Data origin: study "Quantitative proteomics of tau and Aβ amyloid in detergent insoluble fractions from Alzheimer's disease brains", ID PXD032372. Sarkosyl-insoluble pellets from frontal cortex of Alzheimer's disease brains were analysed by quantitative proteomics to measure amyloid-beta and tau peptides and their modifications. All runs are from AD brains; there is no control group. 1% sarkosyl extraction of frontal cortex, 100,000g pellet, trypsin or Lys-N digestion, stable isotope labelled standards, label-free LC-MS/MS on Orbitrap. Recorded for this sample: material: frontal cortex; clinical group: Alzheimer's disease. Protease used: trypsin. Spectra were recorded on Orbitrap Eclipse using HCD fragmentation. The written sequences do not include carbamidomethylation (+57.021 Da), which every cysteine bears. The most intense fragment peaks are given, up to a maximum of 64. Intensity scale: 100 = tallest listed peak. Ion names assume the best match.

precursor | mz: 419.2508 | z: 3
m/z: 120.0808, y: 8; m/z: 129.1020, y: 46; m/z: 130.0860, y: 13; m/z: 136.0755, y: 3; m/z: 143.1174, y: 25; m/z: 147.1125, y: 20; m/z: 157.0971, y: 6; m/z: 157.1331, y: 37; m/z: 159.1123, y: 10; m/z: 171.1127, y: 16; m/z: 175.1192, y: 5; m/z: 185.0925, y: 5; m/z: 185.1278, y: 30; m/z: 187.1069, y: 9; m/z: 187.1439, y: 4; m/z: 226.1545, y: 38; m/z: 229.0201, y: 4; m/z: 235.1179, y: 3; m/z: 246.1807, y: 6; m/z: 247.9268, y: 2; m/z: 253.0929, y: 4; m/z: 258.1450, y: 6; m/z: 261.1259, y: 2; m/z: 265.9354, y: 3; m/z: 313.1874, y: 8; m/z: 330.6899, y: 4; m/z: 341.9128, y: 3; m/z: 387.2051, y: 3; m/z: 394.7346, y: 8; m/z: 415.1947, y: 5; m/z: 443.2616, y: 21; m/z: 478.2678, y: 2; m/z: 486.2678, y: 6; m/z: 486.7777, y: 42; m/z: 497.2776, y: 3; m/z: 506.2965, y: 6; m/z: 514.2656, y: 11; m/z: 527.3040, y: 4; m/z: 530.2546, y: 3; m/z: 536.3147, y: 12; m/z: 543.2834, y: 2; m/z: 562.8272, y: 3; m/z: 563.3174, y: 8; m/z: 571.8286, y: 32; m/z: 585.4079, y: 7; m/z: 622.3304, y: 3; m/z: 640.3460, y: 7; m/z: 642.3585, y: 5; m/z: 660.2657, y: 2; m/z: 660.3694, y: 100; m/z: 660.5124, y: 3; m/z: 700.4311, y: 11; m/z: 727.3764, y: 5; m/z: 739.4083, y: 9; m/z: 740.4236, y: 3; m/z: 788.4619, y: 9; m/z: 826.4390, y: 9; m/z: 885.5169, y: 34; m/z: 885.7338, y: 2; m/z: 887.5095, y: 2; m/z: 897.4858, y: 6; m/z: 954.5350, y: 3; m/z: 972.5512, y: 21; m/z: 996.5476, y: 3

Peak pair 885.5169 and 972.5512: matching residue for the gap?
The separation is 87.0343, consistent with serine (S) at residue mass 87.0320.

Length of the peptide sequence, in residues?
Number of residues: 12.

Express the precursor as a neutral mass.
The neutral mass is 1254.731 Da, from (m/z − 1.00728) × 3.

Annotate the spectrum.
[(129.1020, "y1-H2O"), (130.0860, "y1-NH3"), (136.0755, "immonium Y"), (143.1174, "int AV-CO"), (147.1125, "y1"), (157.0971, "int SP-CO"), (157.1331, "a2"), (159.1123, "int VS-CO"), (171.1127, "int AV"), (185.0925, "int SP"), (185.1278, "b2"), (187.1069, "int VS"), (226.1545, "int PK"), (246.1807, "y2"), (258.1450, "int AVS"), (313.1874, "int SPK"), (330.6899, "y6²⁺"), (394.7346, "y7²⁺"), (415.1947, "int PGPY"), (443.2616, "y8²⁺"), (478.2678, "y9-NH3²⁺"), (486.7777, "y9²⁺"), (497.2776, "b10-NH3²⁺"), (506.2965, "y4"), (514.2656, "int PGPYV"), (527.3040, "y10-H2O²⁺"), (536.3147, "y10²⁺"), (562.8272, "y11-H2O²⁺"), (563.3174, "y5"), (571.8286, "y11²⁺"), (640.3460, "int PKPGPY"), (660.3694, "y6"), (788.4619, "y7"), (885.5169, "y8"), (954.5350, "y9-H2O"), (972.5512, "y9")]

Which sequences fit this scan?
IAVSPKPGPYVK [99%]

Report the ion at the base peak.
The identity of the m/z 660.3694 peak is y6: the last 6 residues (PGPYVK), charge 1+.

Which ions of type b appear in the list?
b2.

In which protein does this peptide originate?
Adenylyl cyclase-associated protein 2 (CAP2, P40123), residues 146 to 157.

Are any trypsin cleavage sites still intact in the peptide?
None were missed.